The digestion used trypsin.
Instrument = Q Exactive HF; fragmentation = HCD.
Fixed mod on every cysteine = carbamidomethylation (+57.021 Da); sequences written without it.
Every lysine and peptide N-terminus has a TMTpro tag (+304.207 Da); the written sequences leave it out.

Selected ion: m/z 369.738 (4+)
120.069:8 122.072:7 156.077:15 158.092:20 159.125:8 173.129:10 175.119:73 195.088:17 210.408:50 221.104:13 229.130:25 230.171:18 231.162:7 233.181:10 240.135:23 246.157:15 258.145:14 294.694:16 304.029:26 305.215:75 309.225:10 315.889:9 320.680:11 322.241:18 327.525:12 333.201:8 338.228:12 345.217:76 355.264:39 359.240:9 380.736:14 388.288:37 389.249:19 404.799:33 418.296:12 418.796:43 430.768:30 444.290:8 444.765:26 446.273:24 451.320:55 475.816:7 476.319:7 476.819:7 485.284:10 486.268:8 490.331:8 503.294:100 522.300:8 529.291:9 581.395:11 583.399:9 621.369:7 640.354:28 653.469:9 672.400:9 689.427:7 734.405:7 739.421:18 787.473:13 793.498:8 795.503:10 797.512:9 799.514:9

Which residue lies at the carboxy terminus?
Arginine (R)

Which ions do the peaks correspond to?
y1-NH3 158.092
y1 175.119
y2-NH3 229.130
int. GSL-H2O 240.135
y2 246.157
int. GSL 258.145
whole tag 305.215
y6^2 320.680
y3 359.240
b2^2 418.796
y4 446.273
y5-H2O 485.284
y5-NH3 486.268
y5 503.294
y6 640.354
y7 739.421

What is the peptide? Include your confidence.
{"KVHGSLAR": "99%"}

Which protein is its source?
Small ribosomal subunit protein eS30 (Fau, P62864), residues 1 to 8; the same sequence is also encoded elsewhere (other genes: 5).